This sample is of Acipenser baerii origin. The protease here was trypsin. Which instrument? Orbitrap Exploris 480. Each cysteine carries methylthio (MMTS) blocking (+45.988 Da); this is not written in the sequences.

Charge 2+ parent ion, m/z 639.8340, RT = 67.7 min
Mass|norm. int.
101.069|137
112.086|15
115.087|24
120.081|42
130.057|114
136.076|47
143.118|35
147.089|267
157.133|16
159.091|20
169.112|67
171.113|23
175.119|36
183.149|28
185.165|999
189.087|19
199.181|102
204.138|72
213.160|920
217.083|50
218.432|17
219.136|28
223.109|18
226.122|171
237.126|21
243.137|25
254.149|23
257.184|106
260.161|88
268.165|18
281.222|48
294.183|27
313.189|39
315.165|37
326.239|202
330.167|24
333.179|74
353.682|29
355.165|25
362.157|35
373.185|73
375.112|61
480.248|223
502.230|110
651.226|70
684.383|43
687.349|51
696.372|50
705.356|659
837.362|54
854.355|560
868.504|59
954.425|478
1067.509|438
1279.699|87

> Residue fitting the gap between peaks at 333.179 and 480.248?
They sit 147.069 apart, and that matches phenylalanine (F) (residue mass 147.068).

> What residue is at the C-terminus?
Lysine [K].

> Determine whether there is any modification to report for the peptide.
None to report.

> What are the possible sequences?
  VIIVCPQFEGK (near certain, 99%)

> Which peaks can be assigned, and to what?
{"120.081": "imm(F)", "185.165": "a2", "213.160": "b2", "315.165": "y3-H2O", "326.239": "b3", "333.179": "y3", "362.157": "int(IVC)", "373.185": "int(PQF)", "480.248": "y4", "502.230": "int(PQFE)", "687.349": "y6-H2O", "705.356": "y6", "854.355": "y7"}

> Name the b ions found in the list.
b2 and b3.